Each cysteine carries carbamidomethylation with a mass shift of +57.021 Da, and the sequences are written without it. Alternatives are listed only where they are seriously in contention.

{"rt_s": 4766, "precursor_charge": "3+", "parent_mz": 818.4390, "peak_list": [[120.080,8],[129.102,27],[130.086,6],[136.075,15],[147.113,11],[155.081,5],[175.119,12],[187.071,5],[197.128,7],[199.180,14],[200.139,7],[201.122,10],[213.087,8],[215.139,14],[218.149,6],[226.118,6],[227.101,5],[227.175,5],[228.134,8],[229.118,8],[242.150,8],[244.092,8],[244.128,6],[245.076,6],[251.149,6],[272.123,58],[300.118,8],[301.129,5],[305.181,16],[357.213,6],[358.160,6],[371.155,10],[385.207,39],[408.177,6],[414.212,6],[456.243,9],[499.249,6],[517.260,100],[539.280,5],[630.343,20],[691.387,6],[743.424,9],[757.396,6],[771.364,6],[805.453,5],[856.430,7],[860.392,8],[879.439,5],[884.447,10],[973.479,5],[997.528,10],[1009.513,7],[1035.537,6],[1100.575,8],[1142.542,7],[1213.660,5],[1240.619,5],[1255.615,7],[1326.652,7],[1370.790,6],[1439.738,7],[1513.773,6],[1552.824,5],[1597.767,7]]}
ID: (+43.01)-DILATNGVIHYIDELLIPDSAK (0.99)
Explained intensity: 70%; Cleavages seen: 14 of 21; Taxon: Homo sapiens; Observed mass: 2452.295 Da; Stretches of unproven order: D1-I2, T5-I9, D13-E14, P18-D19
Ions assigned: 129.102 is y1-H2O, 130.086 is y1-NH3, 136.075 is Imm-Y, 147.113 is y1, 199.180 is internal-IL-CO, 200.139 is y2-H2O, 201.122 is y2-NH3, 213.087 is internal-PD, 218.149 is y2, 227.175 is internal-IL, 229.118 is internal-ID, 244.128 is a2, 245.076 is internal-DE, 251.149 is internal-IH, 272.123 is b2, 300.118 is internal-PDS, 301.129 is internal-HY, 305.181 is y3, 357.213 is a3, 358.160 is internal-IDE, 371.155 is internal-PDSA, 385.207 is b3, 414.212 is internal-IHY, 456.243 is b4, 499.249 is y5-H2O, 517.260 is y5, 539.280 is b10++, 630.343 is y6, 743.424 is y7, 757.396 is y13++, 1100.575 is y10, 1213.660 is y11, 1240.619 is b11, 1513.773 is y13, 1597.767 is b14

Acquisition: The specimen is from Homo sapiens. The sample: clinical group: histologically normal; time: fetal; material: testis; extract: basic reversed-phase peptide fractionation; method: basic reversed-phase fractionation, LTQ Orbitrap Elite; fraction: 21. The digestion used trypsin. Precursors were fragmented using HCD.